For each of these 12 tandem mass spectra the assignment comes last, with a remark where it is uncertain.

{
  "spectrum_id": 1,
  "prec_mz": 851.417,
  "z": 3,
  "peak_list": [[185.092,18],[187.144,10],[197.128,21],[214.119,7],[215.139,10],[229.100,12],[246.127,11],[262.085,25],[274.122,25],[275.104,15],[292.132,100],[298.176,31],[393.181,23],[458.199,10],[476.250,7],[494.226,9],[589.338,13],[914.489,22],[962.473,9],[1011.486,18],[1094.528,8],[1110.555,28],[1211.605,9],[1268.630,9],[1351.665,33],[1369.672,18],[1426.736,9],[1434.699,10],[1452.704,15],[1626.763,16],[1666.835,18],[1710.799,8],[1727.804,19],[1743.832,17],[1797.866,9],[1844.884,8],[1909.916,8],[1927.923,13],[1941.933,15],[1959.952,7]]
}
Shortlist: {"LTTPTYGDLNHLVSATMSGVTTC[Carbamidomethyl]L": "90%"}
Modified residues: carbamidomethylation on C23; Share of listed intensity explained: 49%; Cleavages seen: 6 of 23; Measured neutral mass: 2551.229 Da; Specificity: one end was not made by the enzyme
Explained peaks: 187.144 is a2; 197.128 is b2-H2O; 215.139 is b2; 262.085 is internal TC[Carbamidomethyl]; 274.122 is y2-H2O; 292.132 is y2; 298.176 is b3-H2O; 393.181 is y3; 494.226 is y4; 962.473 is b9; 1011.486 is y19-NH3^2; 1666.835 is b16-H2O; 1797.866 is b17-H2O; 1941.933 is b19-H2O; 1959.952 is b19

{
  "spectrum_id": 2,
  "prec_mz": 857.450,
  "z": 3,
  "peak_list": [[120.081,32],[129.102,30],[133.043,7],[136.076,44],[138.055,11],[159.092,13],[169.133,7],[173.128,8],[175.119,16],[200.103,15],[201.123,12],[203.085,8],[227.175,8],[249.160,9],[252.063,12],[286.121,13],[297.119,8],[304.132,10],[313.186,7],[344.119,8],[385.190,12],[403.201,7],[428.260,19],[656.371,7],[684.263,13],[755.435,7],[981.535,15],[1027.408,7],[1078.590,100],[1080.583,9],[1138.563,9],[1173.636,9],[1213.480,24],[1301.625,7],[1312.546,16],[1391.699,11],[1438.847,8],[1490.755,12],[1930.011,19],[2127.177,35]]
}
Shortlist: {"LLMFFSQASHDLVPPEVVEPGVR via the M+3 peak": "85%", "LLMFFSQ[Deamidated]ASHDLVPPEVVEPGVR via the M+2 peak": "5%"}
Modified residues: none; Share of listed intensity explained: 34%; Cleavages seen: 7 of 22; Protein match: Protein SDA1 homolog (sdad1, A7S6A5); Measured neutral mass: 2569.328 Da (M+3 peak)
Explained peaks (top candidate): 120.081 is F immonium; 175.119 is y1; 227.175 is b2; 428.260 is y4; 656.371 is y6; 755.435 is y7; 981.535 is y9; 1078.590 is y10; 1138.563 is b21-H2O^2

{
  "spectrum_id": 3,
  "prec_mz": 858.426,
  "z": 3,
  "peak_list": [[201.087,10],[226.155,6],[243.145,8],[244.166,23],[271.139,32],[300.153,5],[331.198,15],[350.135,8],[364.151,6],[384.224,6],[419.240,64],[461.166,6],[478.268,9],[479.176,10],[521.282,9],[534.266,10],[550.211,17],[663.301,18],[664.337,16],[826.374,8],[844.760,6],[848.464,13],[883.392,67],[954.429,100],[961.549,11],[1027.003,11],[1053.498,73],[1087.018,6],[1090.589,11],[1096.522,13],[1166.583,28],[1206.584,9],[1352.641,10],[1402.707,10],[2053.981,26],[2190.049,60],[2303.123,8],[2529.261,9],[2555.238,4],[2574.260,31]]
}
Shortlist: {"[Carbamyl]-NIIHGSDSTDSANKEIALWFSPK": "35%"}
Measured neutral mass: 2572.256 Da
Explained peaks: 226.155 is y2-H2O; 243.145 is a2; 244.166 is y2; 271.139 is b2; 331.198 is y3; 384.224 is b3; 478.268 is y4; 521.282 is b4; 534.266 is internal LWFS; 664.337 is y5; 848.464 is y7; 961.549 is y8; 1027.003 is y19^2; 1087.018 is y20-NH3^2; 1090.589 is y9; 2190.049 is y20; 2303.123 is y21

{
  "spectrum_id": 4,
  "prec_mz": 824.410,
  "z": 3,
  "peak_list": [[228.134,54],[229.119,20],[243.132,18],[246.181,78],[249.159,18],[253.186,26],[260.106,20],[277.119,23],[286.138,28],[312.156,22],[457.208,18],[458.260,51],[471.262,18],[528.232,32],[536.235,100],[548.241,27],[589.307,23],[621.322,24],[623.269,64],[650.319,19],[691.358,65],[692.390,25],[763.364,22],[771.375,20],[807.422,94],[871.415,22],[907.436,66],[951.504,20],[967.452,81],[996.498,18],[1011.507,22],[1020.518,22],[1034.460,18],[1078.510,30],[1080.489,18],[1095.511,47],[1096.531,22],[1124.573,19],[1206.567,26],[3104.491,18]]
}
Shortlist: {"IYPEEM[Oxidation]IQTGISAIDTMNSIAR via the M+2 peak": "50%", "M[Oxidation]PTLIRLMDDNDLRTETQHR": "10%", "IYP[Oxidation]EEMIQTGISAIDTMNSIAR via the M+2 peak": "5%"}
Measured neutral mass: 2470.208 Da (M+2 peak)
Explained peaks (top candidate): 249.159 is a2; 691.358 is y6; 907.436 is y8; 1020.518 is y9

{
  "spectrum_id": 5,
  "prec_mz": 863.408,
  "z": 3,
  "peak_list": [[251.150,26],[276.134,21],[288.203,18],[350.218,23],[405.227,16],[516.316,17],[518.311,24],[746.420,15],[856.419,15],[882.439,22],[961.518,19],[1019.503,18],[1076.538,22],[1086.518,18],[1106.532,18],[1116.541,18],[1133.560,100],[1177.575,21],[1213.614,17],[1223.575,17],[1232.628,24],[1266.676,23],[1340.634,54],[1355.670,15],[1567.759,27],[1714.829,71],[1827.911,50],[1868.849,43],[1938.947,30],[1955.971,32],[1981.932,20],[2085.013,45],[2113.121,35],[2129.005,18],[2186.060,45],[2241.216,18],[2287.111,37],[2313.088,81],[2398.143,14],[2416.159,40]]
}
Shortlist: {"FQPSFLGMESAGIHETTYNSIMK": "90%"}
Modified residues: none; Share of listed intensity explained: 20%; Cleavages seen: 7 of 22; Measured neutral mass: 2587.202 Da; Specificity: one end was not made by the enzyme
Explained peaks: 276.134 is b2; 856.419 is y7; 1086.518 is y9; 1223.575 is y10; 1868.849 is y17; 1981.932 is y18; 2129.005 is y19; 2313.088 is y21

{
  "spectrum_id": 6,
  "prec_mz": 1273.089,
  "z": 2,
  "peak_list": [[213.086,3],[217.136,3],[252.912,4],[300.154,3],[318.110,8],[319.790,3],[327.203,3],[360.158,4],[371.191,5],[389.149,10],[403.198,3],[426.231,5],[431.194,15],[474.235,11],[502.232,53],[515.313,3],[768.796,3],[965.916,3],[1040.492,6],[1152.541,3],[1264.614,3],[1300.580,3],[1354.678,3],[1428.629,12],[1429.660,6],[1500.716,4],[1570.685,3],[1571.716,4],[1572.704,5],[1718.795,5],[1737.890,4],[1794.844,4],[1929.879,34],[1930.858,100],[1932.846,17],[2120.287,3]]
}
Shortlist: {"ADMIAIPDFAAGAMENWGLMTYR via the M+1 peak": "90%"}
Modified residues: none; Share of listed intensity explained: 45%; Cleavages seen: 8 of 22; Protein match: Aminopeptidase (NEMVEDRAFT_v1g179195, A7RL33); Measured neutral mass: 2544.163 Da (M+1 peak)
Explained peaks: 318.110 is b3; 360.158 is internal DMI; 389.149 is internal GAME; 403.198 is a4; 431.194 is b4; 474.235 is a5; 502.232 is b5; 1040.492 is y8; 1300.580 is y10; 1428.629 is y12; 1570.685 is y14; 1929.879 is y17

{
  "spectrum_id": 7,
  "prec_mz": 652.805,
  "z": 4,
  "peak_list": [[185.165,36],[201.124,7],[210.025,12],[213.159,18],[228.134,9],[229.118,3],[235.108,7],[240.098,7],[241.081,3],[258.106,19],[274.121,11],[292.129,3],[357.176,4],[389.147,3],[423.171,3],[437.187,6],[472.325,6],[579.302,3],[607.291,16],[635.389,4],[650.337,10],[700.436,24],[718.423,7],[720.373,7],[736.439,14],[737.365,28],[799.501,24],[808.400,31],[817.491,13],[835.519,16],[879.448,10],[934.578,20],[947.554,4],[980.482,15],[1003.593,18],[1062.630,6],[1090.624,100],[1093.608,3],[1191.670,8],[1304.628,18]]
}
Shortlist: {"LC[Carbamidomethyl]YVALDFEQEMQTAASSSSLEK via the M+1 peak": "60%", "LC[Carbamidomethyl]YVALDFEQEMQTAASSSSIEK via the M+1 peak": "15%", "LC[Carbamidomethyl]YVALDFEQEMETAASSSSLEK": "10%"}
Measured neutral mass: 2607.191 Da (M+1 peak)
Explained peaks (top candidate): 274.121 is b2; 389.147 is internal QEM; 423.171 is internal C[Carbamidomethyl]YV; 437.187 is b3; 607.291 is b5; 650.337 is y6; 720.373 is b6; 737.365 is y7; 808.400 is y8; 879.448 is y9; 980.482 is y10

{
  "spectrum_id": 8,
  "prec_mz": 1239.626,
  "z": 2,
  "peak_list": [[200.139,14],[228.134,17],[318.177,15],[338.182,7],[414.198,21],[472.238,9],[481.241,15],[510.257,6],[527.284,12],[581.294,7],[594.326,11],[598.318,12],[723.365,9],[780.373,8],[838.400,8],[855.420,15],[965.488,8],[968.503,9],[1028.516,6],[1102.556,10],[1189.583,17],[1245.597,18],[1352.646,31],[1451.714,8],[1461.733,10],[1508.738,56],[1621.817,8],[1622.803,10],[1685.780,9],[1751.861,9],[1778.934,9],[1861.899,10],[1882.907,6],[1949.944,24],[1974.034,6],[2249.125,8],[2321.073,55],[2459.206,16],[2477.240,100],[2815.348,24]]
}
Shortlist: {"NIADLAQEIGVYSHELELYGNK via the M+2 peak": "99%"}
Modified residues: none; Share of listed intensity explained: 55%; Cleavages seen: 15 of 21; Protein match: C-1-tetrahydrofolate synthase, cytoplasmic (NEMVEDRAFT_v1g158170, A7RG51); Measured neutral mass: 2477.237 Da (M+2 peak)
Explained peaks: 200.139 is a2; 228.134 is b2; 318.177 is y3; 414.198 is b4; 481.241 is y4; 510.257 is b5-NH3; 527.284 is b5; 581.294 is b6-NH3; 594.326 is y5; 598.318 is b6; 723.365 is y6; 838.400 is b8-NH3; 855.420 is b8; 965.488 is y8; 968.503 is b9; 1102.556 is y9; 1189.583 is y10; 1352.646 is y11; 1451.714 is y12; 1508.738 is y13; 1621.817 is y14; 1861.899 is y16-NH3; 1882.907 is b17; 1949.944 is y17; 2249.125 is y20

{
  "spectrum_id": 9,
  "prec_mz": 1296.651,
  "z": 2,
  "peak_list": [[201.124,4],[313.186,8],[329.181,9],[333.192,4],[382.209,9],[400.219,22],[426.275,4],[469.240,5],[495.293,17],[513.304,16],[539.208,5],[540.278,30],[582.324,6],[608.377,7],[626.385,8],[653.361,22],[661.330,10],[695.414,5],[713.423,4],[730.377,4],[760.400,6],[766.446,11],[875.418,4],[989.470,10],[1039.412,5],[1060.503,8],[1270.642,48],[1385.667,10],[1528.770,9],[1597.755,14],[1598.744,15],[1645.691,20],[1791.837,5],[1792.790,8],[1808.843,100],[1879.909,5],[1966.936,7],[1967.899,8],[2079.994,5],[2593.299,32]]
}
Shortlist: {"SIQALLSAPNPDDPLANDVAEQWK": "99%"}
Modified residues: none; Share of listed intensity explained: 67%; Cleavages seen: 16 of 23; Protein match: UBC core domain-containing protein (NEMVEDRAFT_v1g137658, A7S6Q0); Measured neutral mass: 2591.287 Da; Specificity: one end was not made by the enzyme
Explained peaks: 201.124 is b2; 313.186 is internal IQA; 329.181 is b3; 333.192 is y2; 382.209 is b4-H2O; 400.219 is b4; 495.293 is b5-H2O; 513.304 is b5; 539.208 is internal PNPDD; 608.377 is b6-H2O; 626.385 is b6; 661.330 is y5; 695.414 is b7-H2O; 713.423 is b7; 760.400 is y6; 766.446 is b8-H2O; 875.418 is y7; 989.470 is y8; 1060.503 is y9; 1270.642 is y11; 1385.667 is y12; 1597.755 is y14; 1791.837 is y16-NH3; 1808.843 is y16; 1966.936 is y18; 2079.994 is y19

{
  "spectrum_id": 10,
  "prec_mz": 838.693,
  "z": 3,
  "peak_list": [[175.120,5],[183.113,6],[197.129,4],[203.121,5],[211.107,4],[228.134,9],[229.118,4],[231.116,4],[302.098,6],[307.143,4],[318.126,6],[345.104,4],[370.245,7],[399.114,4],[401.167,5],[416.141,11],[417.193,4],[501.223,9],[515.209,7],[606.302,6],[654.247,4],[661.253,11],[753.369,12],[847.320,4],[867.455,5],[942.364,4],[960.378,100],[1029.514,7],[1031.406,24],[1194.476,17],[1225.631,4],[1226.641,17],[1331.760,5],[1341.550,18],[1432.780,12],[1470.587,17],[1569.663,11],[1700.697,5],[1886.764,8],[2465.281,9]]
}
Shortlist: {"INDDAVWMVEFYAP[Oxidation]WC[Carbamidomethyl]GHC[Carbamidomethyl]K": "85%", "INDDAVWMVEFYAPW[Oxidation]C[Carbamidomethyl]GHC[Carbamidomethyl]K": "10%"}
Modified residues: oxidation on P14, carbamidomethylation on C16 and carbamidomethylation on C19; Share of listed intensity explained: 72%; Cleavages seen: 13 of 19; Protein match: protein disulfide-isomerase (NEMVEDRAFT_v1g117546, A7SGL1); Measured neutral mass: 2513.057 Da; Specificity: one end was not made by the enzyme
Explained peaks (top candidate): 203.121 is internal MV-CO; 211.107 is b2-NH3; 228.134 is b2; 229.118 is internal VE; 231.116 is internal MV; 302.098 is internal DDA; 307.143 is y2; 318.126 is internal WM; 345.104 is internal NDD; 401.167 is internal DDAV; 416.141 is internal NDDA; 417.193 is internal VWM; 501.223 is y4; 654.247 is internal P[Oxidation]WC[Carbamidomethyl]GH; 661.253 is y5; 847.320 is y6; 960.378 is y7; 1031.406 is y8; 1194.476 is y9; 1341.550 is y10; 1470.587 is y11; 1569.663 is y12; 1700.697 is y13; 1886.764 is y14

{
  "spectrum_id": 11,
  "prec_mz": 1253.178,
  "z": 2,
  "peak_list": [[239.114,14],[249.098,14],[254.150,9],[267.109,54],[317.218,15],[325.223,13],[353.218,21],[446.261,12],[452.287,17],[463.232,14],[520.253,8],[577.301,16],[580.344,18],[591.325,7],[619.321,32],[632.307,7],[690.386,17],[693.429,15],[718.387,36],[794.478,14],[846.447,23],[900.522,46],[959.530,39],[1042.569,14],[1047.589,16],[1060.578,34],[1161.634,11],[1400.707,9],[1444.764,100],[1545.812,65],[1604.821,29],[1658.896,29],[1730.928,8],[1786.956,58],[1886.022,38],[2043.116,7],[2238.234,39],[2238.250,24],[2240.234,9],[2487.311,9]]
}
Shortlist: {"HEPVGVVGAITPWNFPLLMEGLK via the M+1 peak": "99%"}
Modified residues: none; Share of listed intensity explained: 86%; Cleavages seen: 15 of 22; Protein match: Aldehyde dehydrogenase domain-containing protein (NEMVEDRAFT_v1g245626, A7SJA5); Measured neutral mass: 2504.341 Da (M+1 peak)
Explained peaks: 239.114 is a2; 249.098 is b2-H2O; 254.150 is internal PVG; 267.109 is b2; 317.218 is y3; 353.218 is internal PVGV; 446.261 is y4; 452.287 is internal PVGVV; 463.232 is b4; 520.253 is b5; 577.301 is y5; 591.325 is a6; 619.321 is b6; 690.386 is y6; 718.387 is b7; 846.447 is b9; 900.522 is y8; 959.530 is b10; 1042.569 is b11-H2O; 1047.589 is y9; 1060.578 is b11; 1161.634 is y10; 1444.764 is y12; 1545.812 is y13; 1604.821 is b15; 1658.896 is y14; 1786.956 is y16; 1886.022 is y17; 2238.234 is y21

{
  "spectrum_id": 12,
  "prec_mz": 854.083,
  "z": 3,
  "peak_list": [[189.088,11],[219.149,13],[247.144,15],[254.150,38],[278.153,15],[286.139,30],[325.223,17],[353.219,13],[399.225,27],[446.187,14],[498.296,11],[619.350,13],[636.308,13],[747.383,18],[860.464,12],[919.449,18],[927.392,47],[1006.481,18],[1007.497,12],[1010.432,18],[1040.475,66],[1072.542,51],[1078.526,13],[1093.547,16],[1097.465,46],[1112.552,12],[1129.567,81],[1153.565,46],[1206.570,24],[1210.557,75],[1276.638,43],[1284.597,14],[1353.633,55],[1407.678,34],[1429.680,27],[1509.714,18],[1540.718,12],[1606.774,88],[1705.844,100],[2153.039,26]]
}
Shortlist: unidentified
Measured neutral mass: 2559.227 Da

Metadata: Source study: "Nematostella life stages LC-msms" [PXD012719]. Source organism: Nematostella vectensis. Proteolytic enzyme: trypsin. The experiment used Q Exactive as its mass spectrometer. Fragment peaks have been charge-reduced to 1+ wherever their charge could be determined.